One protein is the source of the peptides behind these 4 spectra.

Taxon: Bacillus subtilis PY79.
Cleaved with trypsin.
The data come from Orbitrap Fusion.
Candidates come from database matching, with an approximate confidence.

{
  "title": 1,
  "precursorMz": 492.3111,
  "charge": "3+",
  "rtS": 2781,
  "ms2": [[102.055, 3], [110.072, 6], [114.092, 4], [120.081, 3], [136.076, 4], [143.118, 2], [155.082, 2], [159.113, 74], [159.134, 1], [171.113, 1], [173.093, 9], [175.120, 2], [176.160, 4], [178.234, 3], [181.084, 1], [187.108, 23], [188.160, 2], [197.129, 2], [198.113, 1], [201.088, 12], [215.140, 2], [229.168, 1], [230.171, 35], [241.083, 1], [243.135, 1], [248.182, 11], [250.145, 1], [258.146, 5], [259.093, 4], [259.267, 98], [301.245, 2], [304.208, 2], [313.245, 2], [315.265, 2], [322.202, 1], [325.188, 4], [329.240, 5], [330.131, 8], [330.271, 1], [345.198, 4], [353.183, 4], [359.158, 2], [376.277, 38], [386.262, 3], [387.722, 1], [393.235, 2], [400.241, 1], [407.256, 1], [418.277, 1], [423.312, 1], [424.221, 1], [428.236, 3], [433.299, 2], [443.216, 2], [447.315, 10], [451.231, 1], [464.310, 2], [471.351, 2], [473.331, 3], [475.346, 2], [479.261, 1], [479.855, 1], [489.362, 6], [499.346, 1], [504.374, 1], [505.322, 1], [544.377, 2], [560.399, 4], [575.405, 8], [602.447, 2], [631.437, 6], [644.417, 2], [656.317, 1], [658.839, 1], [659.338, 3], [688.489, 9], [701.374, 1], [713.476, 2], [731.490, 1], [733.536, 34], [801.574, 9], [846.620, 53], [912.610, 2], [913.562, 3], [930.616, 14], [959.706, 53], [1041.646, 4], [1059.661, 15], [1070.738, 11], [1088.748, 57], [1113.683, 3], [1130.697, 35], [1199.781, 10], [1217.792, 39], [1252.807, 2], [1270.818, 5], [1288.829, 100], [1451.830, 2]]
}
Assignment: SVAEEIIK[TMT6plex]K[TMT6plex]
Confidence in the match: almost certain, 99%
Annotation:
102.06: Imm-E
143.12: int. VA-28
159.11: a(2)
171.11: int. VA
173.09: int. AE-28
187.11: b(2)
201.09: int. AE
215.14: int. EI-28
230.17: cleaved tag
241.08: int. EE-18
243.14: int. EI
258.15: b(3)
259.09: int. EE
330.13: int. AEE
376.28: y(1)
443.22: int. AEEI
471.35: int. IK[TMT6plex]
713.48: int. EIIK[TMT6plex]
733.54: y(2)
846.62: y(3)
959.71: y(4)
1070.74: y(5)-18
1088.75: y(5)
1199.78: y(6)-18
1217.79: y(6)
1270.82: y(7)-18
1288.83: y(7)

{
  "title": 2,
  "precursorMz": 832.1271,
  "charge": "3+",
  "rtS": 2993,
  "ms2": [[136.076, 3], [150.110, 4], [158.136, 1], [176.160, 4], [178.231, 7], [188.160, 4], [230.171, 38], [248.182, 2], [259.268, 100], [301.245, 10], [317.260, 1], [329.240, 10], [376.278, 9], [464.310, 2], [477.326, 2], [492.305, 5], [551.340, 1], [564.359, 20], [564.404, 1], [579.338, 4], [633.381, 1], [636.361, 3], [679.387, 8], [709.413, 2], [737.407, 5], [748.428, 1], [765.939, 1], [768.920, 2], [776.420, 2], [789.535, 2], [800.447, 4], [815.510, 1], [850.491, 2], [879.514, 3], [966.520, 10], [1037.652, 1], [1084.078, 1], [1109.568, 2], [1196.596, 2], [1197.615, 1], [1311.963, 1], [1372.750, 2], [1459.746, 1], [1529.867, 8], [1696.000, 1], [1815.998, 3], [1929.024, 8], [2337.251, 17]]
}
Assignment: [TMT6plex]-VYSGTLDSGSYVK[TMT6plex]N[Deamidated]STK[TMT6plex]
Confidence in the match: almost certain, 99%
Annotation:
136.08: Imm-Y
230.17: cleaved tag
301.25: a(1)
329.24: b(1)
376.28: y(1)
464.31: a(2)
477.33: y(2)
492.31: b(2)
551.34: a(3)
564.36: y(3)
579.34: b(3)
636.36: b(4)
679.39: y(4)
709.41: a(5)
737.41: b(5)
850.49: b(6)
1109.57: b(9)
1196.60: b(10)
1529.87: y(10)
1816.00: b(13)

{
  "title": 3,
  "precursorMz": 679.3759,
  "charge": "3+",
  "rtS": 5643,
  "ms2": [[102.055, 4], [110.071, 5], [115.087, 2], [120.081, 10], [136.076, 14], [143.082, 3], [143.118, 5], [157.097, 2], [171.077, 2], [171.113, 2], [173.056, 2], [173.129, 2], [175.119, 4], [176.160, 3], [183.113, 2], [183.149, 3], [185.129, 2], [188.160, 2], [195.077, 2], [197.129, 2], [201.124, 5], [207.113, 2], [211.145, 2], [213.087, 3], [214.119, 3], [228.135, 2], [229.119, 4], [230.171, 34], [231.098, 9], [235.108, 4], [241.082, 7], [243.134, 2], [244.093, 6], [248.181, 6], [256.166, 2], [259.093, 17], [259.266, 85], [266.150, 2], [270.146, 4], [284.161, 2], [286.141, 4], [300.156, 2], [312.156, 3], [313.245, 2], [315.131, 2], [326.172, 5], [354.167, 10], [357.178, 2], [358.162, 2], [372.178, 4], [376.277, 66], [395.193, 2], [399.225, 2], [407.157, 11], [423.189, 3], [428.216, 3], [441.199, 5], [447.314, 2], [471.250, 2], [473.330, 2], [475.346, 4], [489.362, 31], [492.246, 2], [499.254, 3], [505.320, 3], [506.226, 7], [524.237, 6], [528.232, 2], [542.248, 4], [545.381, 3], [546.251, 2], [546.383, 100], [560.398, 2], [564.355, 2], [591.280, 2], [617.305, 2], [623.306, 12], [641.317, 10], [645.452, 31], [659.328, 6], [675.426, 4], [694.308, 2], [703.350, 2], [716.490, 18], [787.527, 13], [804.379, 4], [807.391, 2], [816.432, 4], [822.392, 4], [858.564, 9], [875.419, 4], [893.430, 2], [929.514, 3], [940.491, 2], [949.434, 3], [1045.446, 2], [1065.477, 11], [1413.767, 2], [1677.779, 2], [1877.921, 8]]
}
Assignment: EEISTVYAGDIAAAVGLK[TMT6plex]
Confidence in the match: almost certain, 99%
Annotation:
102.06: a(1)
115.09: int. AA-28
136.08: Imm-Y
143.08: int. AA
143.12: int. AV-28
157.10: int. VG
171.11: int. AV
173.06: int. GD
173.13: int. IS-28
183.11: int. IS-18
185.13: int. IA
201.12: int. IS
207.11: int. YA-28
214.12: int. AAA
228.14: int. AVG
229.12: int. DI
230.17: cleaved tag
231.10: a(2)
235.11: int. YA
241.08: b(2)-18
243.13: int. EI
244.09: int. AGD
256.17: int. IAA
259.09: b(2)
286.14: int. GDI
300.16: int. DIA
354.17: b(3)-18
357.18: int. AGDI
372.18: b(3)
376.28: y(1)
407.16: int. YAGD
441.20: b(4)-18
489.36: y(2)
542.25: b(5)-18
546.38: y(3)
641.32: b(6)-18
645.45: y(4)
659.33: b(6)
716.49: y(5)
787.53: y(6)
804.38: b(7)-18
822.39: b(7)
858.56: y(7)
875.42: b(8)-18
893.43: b(8)
1065.48: b(10)

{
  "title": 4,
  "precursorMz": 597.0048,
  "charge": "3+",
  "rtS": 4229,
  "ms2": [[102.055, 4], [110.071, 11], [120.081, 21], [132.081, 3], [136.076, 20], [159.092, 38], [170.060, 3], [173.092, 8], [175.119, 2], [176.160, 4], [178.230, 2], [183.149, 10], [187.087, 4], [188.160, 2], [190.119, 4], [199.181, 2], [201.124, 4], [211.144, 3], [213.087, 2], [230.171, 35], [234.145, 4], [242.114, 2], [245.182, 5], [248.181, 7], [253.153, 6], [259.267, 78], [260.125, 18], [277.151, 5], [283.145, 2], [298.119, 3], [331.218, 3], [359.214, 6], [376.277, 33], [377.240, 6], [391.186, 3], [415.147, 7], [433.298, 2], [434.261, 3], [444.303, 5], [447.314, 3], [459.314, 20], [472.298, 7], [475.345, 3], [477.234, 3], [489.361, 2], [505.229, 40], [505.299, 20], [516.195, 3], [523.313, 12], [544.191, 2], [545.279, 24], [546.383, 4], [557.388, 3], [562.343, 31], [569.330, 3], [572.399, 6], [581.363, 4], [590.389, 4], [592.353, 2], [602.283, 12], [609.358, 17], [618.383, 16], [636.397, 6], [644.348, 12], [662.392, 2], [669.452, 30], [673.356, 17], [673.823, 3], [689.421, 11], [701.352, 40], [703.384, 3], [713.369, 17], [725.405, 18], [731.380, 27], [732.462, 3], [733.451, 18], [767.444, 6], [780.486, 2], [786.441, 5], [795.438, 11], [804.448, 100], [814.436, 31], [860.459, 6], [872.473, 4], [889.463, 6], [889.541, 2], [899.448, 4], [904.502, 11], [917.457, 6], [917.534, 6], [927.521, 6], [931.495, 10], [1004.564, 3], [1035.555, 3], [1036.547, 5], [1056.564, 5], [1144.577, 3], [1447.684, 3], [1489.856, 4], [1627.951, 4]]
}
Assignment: [TMT6plex]-C[Carbamidomethyl]N[Deamidated]PVLLEPIM[Oxidation]K[TMT6plex]
Confidence in the match: almost certain, 99%
Annotation:
102.06: Imm-E
230.17: cleaved tag
376.28: y(1)
459.31: y(2)-64
477.23: a(2)
505.23: b(2)
505.30: y(2)-18
523.31: y(2)
572.40: y(3)-64
602.28: b(3)
618.38: y(3)-18
636.40: y(3)
669.45: y(4)-64
673.36: a(4)
701.35: b(4)
733.45: y(4)
786.44: a(5)
814.44: b(5)
927.52: b(6)
1056.56: b(7)

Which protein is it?
Elongation factor G (fusA, P80868).

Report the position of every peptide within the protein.
VYSGTLDSGSYVKNSTK (329-345), EEISTVYAGDIAAAVGLK (363-380), CNPVLLEPIMK (595-605), SVAEEIIKK (680-688).

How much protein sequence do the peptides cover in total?
The coverage comes to 55 of 692 residues, or 8%.